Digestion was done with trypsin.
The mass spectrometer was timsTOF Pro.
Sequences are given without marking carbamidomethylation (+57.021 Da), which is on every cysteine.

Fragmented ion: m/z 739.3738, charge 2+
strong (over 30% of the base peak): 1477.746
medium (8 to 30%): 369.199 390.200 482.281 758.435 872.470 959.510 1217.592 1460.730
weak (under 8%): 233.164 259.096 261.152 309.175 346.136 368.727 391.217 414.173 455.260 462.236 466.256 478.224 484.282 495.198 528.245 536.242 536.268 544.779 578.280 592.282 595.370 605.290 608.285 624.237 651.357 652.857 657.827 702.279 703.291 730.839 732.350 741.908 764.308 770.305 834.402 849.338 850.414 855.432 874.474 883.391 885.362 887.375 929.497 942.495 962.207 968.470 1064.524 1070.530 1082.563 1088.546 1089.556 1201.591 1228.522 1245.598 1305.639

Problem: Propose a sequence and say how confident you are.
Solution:
#1 FIEESNYIIGHR (very high)

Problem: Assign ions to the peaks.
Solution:
233.164 → a2
369.199 → y3
390.200 → b3
482.281 → y4
536.268 → y9-NH3++
544.779 → y9++
595.370 → y5
703.291 → b6-NH3
758.435 → y6
855.432 → y7-NH3
872.470 → y7
883.391 → b7
942.495 → y8-NH3
959.510 → y8
1070.530 → y9-H2O
1088.546 → y9
1089.556 → y9 iso1
1217.592 → y10
1477.746 → prec

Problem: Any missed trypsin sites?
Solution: No missed sites.

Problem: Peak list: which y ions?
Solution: y3, y4, y5, y6, y7, y8, y9 and y10.

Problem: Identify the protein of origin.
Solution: Hypothetical lipoprotein (Fjoh_1435, A5FK08), residues 232 to 243.

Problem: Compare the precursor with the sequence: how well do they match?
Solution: theoretical_mz=739.3753; error=-2.1 ppm.